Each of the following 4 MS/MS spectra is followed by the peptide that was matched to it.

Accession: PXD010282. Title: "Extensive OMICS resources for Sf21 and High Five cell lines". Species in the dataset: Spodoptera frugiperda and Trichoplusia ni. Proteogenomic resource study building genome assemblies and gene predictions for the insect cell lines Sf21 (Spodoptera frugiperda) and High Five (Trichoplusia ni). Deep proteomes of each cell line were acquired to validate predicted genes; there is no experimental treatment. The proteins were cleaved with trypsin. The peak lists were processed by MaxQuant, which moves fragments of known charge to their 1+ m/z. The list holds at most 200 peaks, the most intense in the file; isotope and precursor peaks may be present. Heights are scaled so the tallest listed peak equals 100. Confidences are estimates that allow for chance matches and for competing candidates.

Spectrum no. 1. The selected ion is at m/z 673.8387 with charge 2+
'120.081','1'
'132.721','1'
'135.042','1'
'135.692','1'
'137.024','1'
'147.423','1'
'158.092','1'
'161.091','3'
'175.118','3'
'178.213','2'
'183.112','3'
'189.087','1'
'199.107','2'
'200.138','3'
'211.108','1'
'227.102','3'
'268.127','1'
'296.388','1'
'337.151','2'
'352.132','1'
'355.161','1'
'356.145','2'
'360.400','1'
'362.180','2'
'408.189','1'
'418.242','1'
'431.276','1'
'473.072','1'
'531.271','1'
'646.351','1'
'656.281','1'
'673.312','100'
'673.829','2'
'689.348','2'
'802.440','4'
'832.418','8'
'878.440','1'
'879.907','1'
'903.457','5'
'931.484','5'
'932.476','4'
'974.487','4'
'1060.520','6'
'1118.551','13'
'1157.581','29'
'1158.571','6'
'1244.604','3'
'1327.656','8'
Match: QVGSAAGELDAATR isolated at M+1
Certainty: 0.99
Other candidates: nothing close
PTMs: none
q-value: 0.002
Taxon: Trichoplusia ni
Observed mass: 1345.663 Da (M+1 peak)
Fragment annotation:
y_1-NH3	158.092
y_1	175.118
a_2	200.138
b_2-NH3	211.108
b_3-NH3	268.127
b_4-NH3	355.161
y_4	418.242
y_11²⁺	531.271
y_6	646.351
y_8	832.418
y_9	903.457
y_10	974.487
y_12	1118.551

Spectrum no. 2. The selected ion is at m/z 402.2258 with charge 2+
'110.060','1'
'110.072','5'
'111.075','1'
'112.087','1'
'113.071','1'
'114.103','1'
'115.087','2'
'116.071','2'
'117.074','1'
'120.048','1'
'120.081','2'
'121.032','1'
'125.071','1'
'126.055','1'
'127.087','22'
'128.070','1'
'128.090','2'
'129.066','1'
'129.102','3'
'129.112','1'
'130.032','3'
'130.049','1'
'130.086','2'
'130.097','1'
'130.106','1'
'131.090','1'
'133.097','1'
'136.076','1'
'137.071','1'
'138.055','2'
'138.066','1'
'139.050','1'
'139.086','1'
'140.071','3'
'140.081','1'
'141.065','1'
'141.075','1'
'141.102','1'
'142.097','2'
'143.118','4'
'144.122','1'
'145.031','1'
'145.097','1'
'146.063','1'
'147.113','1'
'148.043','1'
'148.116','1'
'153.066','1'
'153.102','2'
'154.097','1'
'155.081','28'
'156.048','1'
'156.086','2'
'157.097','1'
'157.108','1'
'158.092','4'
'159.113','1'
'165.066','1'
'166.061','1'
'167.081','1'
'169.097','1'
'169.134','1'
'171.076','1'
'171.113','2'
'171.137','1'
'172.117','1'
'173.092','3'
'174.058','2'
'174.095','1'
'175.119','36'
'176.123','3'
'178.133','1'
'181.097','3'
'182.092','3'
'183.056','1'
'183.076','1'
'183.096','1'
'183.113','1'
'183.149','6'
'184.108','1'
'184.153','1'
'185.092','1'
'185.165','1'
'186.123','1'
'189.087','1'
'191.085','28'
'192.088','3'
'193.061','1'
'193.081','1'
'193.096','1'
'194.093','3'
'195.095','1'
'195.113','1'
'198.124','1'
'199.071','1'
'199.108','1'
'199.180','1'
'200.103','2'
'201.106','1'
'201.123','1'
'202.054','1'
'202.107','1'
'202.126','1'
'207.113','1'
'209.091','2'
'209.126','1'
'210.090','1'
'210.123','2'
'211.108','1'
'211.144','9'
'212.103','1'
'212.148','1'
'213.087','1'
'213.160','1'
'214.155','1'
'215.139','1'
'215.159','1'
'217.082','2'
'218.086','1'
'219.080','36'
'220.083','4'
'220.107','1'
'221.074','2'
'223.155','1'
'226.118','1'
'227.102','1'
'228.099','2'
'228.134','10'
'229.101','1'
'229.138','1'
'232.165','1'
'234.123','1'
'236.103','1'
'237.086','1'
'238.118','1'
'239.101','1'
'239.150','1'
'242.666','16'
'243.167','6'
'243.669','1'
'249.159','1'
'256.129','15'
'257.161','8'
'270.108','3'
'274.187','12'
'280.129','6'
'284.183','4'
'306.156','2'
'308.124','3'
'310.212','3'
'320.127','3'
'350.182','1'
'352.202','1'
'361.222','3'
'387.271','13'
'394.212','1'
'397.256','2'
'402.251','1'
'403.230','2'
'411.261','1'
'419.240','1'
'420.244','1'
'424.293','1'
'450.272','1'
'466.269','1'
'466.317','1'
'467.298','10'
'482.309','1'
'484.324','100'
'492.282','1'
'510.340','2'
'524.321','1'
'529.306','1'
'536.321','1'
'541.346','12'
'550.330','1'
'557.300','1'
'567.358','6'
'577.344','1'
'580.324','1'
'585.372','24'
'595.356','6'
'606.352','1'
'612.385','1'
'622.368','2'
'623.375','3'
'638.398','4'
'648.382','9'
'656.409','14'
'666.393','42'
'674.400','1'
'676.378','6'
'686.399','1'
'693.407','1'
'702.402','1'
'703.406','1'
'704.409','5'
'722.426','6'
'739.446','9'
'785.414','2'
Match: M[Oxidation]ATPLVR
Certainty: 0.99
Other candidates: nothing close
PTMs: oxidation on M1
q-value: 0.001
Observed mass: 802.437 Da
Fragment annotation:
immonium R-NH3	112.087
a_1	120.048
immonium R	129.112
internal AT-CO	145.097
b_2-CH4SO	155.081
b_2-CH4SO iso1	156.086
y_1-H2O	157.108
y_1-NH3	158.092
internal TP-CO	171.113
internal TP-CO iso1	172.117
internal AT	173.092
internal AT iso1	174.095
y_1	175.119
y_1 iso1	176.123
internal TP-H2O	181.097
internal PL-CO	183.149
internal PL-CO iso1	184.153
internal LV-CO	185.165
a_2	191.085
a_2 iso1	192.088
internal TP	199.108
internal PL	211.144
internal PL iso1	212.148
internal LV	213.160
b_2	219.080
b_2 iso1	220.083
y_4²⁺	242.666
y_4²⁺ iso1	243.167
y_4²⁺ iso2	243.669
b_3-CH4SO	256.129
y_2-NH3	257.161
y_2	274.187
y_5-H2O²⁺	284.183
internal PLV	310.212
b_3	320.127
y_3	387.271
internal TPLV	411.261
b_5-CH4SO	466.269
y_4-H2O	466.317
y_4-NH3	467.298
y_4	484.324
y_5-H2O	567.358
y_5	585.372
y_6-H2O	638.398
y_6	656.409

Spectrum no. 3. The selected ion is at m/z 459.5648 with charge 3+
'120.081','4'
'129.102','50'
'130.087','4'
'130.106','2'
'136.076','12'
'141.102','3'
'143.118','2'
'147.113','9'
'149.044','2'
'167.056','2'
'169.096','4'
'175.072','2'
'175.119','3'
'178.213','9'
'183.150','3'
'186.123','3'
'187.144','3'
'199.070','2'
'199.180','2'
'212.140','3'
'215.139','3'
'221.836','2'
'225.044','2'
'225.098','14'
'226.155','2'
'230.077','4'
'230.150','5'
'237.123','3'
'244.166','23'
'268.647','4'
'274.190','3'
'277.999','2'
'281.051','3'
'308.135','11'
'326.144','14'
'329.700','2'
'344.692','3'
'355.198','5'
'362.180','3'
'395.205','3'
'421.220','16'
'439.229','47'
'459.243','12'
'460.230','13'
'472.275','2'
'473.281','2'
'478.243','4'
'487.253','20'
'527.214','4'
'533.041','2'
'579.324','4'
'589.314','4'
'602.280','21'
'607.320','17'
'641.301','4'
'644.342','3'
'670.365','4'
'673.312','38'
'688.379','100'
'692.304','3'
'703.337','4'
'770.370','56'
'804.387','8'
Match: SHTLPAPAN[Deamidated]NEPK
Certainty: 0.95
Other candidates: nothing close
PTMs: deamidation on N9
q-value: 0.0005
Taxon: Trichoplusia ni
Observed mass: 1375.673 Da
Fragment annotation:
y_1-H2O	129.102
y_1-NH3	130.087
y_1-H2O iso1	130.106
internal PA-CO	141.102
y_1	147.113
internal PA	169.096
internal TL-CO	187.144
internal TL	215.139
b_2	225.098
y_2-H2O	226.155
internal N[Deamidated]N	230.077
y_2	244.166
b_5²⁺	268.647
b_3-H2O	308.135
b_3	326.144
y_3-H2O	355.198
b_4-H2O	421.220
b_4	439.229
y_4	487.253
internal PAN[Deamidated]NE	527.214
a_6	579.324
b_6-H2O	589.314
y_5	602.280
b_6	607.320
y_6	673.312
y_7	770.370

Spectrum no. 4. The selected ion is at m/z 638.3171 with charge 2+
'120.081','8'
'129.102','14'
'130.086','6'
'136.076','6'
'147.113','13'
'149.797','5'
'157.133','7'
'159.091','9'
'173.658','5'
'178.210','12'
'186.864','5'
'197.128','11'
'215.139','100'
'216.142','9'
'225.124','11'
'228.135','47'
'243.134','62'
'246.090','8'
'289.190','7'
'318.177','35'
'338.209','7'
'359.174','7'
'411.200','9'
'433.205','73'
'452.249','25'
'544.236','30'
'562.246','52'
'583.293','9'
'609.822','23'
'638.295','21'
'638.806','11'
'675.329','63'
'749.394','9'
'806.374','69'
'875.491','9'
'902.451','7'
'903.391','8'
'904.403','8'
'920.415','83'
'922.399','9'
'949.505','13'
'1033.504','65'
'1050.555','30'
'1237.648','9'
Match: ELLNMLEN[Deamidated]GNK
Certainty: 0.99
Other candidates: nothing close
PTMs: deamidation on N8
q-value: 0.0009
Observed mass: 1274.620 Da
Fragment annotation:
y_1-H2O	129.102
y_1-NH3	130.086
y_1	147.113
a_2	215.139
a_2 iso1	216.142
b_2-H2O	225.124
internal LN	228.135
b_2	243.134
internal NM	246.090
y_3	318.177
b_3-H2O	338.209
internal LNM	359.174
y_4	433.205
b_4-H2O	452.249
y_5-H2O	544.236
y_5	562.246
b_5-H2O	583.293
y_6	675.329
y_7	806.374
y_8-NH3	903.391
y_8	920.415
y_9	1033.504